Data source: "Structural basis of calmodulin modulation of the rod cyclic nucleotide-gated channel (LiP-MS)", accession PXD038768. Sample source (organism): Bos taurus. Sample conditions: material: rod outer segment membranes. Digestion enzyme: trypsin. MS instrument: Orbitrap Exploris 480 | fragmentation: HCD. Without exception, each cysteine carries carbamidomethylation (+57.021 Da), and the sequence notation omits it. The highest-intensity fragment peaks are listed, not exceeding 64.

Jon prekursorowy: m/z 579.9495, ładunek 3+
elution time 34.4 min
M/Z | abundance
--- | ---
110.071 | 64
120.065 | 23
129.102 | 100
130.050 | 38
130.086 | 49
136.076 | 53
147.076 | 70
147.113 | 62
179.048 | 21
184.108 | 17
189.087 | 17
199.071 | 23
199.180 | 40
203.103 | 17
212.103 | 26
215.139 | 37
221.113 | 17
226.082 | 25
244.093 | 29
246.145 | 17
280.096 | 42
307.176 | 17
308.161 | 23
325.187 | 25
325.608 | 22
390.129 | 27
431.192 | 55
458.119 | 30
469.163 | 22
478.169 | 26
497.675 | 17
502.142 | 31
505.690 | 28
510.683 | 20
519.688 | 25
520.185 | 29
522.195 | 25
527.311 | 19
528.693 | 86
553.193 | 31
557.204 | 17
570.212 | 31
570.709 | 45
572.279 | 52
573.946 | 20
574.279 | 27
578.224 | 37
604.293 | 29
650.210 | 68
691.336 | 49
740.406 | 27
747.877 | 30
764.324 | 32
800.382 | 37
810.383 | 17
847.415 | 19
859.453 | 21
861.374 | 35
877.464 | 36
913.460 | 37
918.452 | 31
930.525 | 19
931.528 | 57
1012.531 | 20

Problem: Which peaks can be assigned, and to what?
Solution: 110.071 immonium H, 129.102 y1-H2O, 130.086 y1-NH3, 147.113 y1, 226.082 b2-H2O, 244.093 b2, 431.192 y8^2, 573.946 p-H2O^3, 574.279 p-NH3^3, 604.293 y6, 691.336 y12^2, 740.406 b6, 747.877 y13^2, 764.324 y7, 859.453 b7-H2O, 861.374 y8, 877.464 b7

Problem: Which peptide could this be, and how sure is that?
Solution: ENINLRHPCSGPSEK
Probability: 98%
Close rivals: none in contention

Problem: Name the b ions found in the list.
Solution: b2, b6 and b7.

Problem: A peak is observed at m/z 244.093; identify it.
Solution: Ion b2 is the peak at m/z 244.093: the first 2 residues (EN), charge 1+.

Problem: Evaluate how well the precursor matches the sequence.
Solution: Error +0.1 ppm vs. calculated m/z 579.9494.